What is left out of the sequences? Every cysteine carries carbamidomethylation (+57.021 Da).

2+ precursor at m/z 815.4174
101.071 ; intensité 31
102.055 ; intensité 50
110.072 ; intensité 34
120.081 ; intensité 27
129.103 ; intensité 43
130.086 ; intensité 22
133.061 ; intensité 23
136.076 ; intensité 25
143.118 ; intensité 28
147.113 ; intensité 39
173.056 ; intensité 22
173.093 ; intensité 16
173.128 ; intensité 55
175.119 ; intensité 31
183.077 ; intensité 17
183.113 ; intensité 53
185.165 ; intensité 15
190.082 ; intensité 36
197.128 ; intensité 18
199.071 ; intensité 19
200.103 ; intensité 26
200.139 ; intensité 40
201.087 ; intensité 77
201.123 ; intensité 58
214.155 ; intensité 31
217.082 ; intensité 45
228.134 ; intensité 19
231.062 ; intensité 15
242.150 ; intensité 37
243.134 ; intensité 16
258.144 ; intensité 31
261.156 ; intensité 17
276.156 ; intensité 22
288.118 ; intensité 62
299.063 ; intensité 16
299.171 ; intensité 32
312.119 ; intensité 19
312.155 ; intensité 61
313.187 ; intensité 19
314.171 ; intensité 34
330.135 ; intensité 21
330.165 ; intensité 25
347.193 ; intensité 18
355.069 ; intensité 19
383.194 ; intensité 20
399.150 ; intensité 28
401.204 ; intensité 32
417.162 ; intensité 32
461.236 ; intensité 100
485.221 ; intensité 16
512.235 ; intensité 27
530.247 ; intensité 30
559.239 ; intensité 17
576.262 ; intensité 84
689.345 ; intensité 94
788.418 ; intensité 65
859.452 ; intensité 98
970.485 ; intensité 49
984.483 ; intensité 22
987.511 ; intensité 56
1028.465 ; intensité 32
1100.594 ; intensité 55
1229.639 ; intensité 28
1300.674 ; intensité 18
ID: LSEAELQAVIDNAEK
Reliability: 0.99
Modifications: none | Error: -3.4 ppm | Stretches of unproven order: L1-S2
Annotated peaks:
- y1, 147.113
- y2, 276.156
- y3, 347.193
- y4, 461.236
- y5, 576.262
- y6, 689.345
- y7, 788.418
- y8, 859.452
- y9, 987.511
- y10, 1100.594
- y11, 1229.639
- y12, 1300.674
- b2, 201.123
- b3, 330.165
- b4, 401.204
- b5, 530.247
- y1-H2O, 129.103
- y1-NH3, 130.086
- y2-H2O, 258.144
- y5-NH3, 559.239
- y9-NH3, 970.485
- b2-H2O, 183.113
- b3-H2O, 312.155
- b4-H2O, 383.194
- b5-H2O, 512.235
- a2, 173.128
- internal-EA-CO, 173.093
- internal-EA-H2O, 183.077
- internal-SE-H2O, 199.071
- internal-QA, 200.103
- internal-EA, 201.087
- internal-LQ-CO, 214.155
- internal-SE, 217.082
- internal-LQ, 242.150
- internal-EL, 243.134
- internal-SEA, 288.118
- internal-QAV, 299.171
- internal-LQA, 313.187
- internal-AEL, 314.171
- internal-SEAE, 417.162
- immonium Q, 101.071
- immonium E, 102.055

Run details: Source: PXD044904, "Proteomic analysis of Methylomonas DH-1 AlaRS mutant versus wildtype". The analysed material came from Methylomonas sp. Recorded for this sample: strain: DH-1; material: cells; medium: nitrate mineral salts medium with 20% methane. Protein cleavage by trypsin. These are HCD spectra acquired on Q Exactive Plus.